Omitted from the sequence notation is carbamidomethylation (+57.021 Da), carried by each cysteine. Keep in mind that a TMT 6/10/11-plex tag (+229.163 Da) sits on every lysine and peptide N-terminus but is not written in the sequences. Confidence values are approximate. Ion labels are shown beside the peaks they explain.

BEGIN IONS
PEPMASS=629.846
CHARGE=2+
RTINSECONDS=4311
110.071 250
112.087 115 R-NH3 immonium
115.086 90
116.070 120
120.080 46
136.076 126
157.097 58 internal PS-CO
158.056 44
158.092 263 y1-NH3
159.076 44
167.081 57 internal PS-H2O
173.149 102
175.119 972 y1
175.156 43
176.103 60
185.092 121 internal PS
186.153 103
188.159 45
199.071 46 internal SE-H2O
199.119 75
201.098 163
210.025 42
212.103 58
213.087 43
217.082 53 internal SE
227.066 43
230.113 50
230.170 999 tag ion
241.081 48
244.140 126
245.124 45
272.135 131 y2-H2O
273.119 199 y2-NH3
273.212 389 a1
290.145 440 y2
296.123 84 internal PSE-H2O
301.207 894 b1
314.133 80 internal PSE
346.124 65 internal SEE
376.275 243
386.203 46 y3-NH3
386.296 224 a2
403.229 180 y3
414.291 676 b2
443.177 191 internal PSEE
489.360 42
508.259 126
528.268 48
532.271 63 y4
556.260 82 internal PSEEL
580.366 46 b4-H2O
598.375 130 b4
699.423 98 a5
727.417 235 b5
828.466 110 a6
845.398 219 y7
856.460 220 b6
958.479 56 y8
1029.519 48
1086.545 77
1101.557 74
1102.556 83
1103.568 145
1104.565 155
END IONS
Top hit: ALPSEELN[+0.9840]R
Est. probability: 99%
Modifications: deamidation on N8; Elemental formula: C51[13C]4H92N13[15N]O19; Calculated monoisotopic mass: 1257.6768 Da; Matched intensity: 73%; Cleavages seen: 7 of 8; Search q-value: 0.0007; Taxon: Homo sapiens; Neutral mass: 1257.677 Da; Residues whose order the peaks leave open: P3-S4

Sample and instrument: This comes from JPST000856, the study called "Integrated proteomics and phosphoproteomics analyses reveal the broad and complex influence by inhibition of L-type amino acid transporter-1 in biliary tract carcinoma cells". Sample source (organism): Homo sapiens. Experimental condition: strain: KKU-055; material: biliary tract cancer cells; extract: whole proteome. Proteins were cut into peptides with trypsin. Spectra were acquired on Q Exactive.